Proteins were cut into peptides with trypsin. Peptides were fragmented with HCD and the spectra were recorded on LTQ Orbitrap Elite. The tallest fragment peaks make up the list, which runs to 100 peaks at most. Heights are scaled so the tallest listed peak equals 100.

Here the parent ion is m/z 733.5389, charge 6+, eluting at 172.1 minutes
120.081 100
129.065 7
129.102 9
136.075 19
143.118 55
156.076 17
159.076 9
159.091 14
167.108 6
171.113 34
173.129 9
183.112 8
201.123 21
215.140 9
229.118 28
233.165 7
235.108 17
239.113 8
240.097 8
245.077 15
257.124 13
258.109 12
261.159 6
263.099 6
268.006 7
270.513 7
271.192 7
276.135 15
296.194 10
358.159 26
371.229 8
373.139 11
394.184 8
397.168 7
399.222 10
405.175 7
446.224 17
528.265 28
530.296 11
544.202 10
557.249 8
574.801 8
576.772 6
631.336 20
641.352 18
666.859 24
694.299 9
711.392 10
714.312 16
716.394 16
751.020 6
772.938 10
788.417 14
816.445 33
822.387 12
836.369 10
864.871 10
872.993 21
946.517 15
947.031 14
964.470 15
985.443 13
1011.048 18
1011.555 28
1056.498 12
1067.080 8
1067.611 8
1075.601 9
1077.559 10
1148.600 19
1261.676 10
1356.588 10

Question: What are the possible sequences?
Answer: AVIDEIFQGLDANQDEQVDFQEFISLVAIALKAAHYHTH [0.99]

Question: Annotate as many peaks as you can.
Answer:
156.076,y1 +H
257.124,y2 +T
129.065,y2++
394.184,y3 +H
557.249,y4 +Y
694.299,y5 +H
836.369,y7 +AA
964.470,y8 +K
1077.559,y9 +L
1148.600,y10 +A
574.801,y10++
1261.676,y11 +I
631.336,y11++
666.859,y12++ +A
716.394,y13++ +V
772.938,y14++ +L
816.445,y15++ +S
872.993,y16++ +I
946.517,y17++ +F
1011.048,y18++ +E
171.113,b2 +AV
399.222,b4 +ID
528.265,b5 +E
641.352,b6 +I
788.417,b7 +F
239.113,y2-H2O
143.118,a2
371.229,a4
173.129,int IS-CO
183.112,int IS-H2O
201.123,int IS
229.118,int ID
233.165,int IF-CO
235.108,int DF-CO
240.097,int EQ-H2O
245.077,int DE
258.109,int EQ
261.159,int IF
263.099,int DF
276.135,int FQ
358.159,int IDE
405.175,int FQE
120.081,imm(F)
136.075,imm(Y)
1011.555,y18++ 13C

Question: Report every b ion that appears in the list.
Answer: b2, b4, b5, b6 and b7.

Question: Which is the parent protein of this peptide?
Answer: Protein S100-A12 (S100A12, P80511), residues 52 to 90.

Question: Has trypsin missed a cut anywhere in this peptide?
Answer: Uncut after K32; total 1.